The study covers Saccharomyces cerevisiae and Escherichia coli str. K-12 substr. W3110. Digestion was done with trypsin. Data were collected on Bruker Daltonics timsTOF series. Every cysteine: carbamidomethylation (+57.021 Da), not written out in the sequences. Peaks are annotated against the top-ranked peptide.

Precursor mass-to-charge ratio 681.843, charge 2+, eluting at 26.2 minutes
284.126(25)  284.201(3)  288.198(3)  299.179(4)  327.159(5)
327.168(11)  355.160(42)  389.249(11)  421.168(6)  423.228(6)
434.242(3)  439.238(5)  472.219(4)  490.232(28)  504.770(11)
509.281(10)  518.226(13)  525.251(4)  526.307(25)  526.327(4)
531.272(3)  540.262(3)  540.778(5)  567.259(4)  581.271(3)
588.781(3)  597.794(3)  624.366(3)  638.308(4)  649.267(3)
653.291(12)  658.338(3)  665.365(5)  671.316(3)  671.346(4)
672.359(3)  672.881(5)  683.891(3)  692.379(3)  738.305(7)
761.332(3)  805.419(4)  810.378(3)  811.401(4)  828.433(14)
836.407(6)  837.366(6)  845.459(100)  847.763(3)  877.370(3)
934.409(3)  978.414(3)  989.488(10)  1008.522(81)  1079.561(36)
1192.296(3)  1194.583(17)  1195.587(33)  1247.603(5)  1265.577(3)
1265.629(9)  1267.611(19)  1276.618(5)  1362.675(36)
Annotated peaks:
y2 +LR	288.20
y3 +T	389.25
y4 +H	526.31
y7 +YGV	845.46
y7 2+	423.23
y8 +Y	1008.52
y8 2+	504.77
y9 +A	1079.56
y10 +D	1194.58
y10 2+	597.79
y11 +A	1265.63
b3 +PAD	284.13
b4 +A	355.16
b5 +Y	518.23
b7 +YG	738.31
b8 +V	837.37
y4-NH3	509.28
y6-NH3	665.37
y7-NH3	828.43
y9-H2O 2+	531.27
y11-H2O	1247.60
a4	327.17
p	1362.68
int ADAY	421.17
Call: PADAYYGVHTLR (very high, 99%)
PTMs: none
Calculated monoisotopic mass: 1361.6728 Da
Share of listed intensity explained: 68%
Cleavages seen: 9 of 11
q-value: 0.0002
From protein: Aspartate ammonia-lyase (aspA, Q8XDS0)
Position in protein: 18-29
Protein's organism: Escherichia coli
Measured neutral mass: 1361.671 Da
Peptide ends: one end was not made by the enzyme
Stretches of unproven order: Y6-G7, L11-R12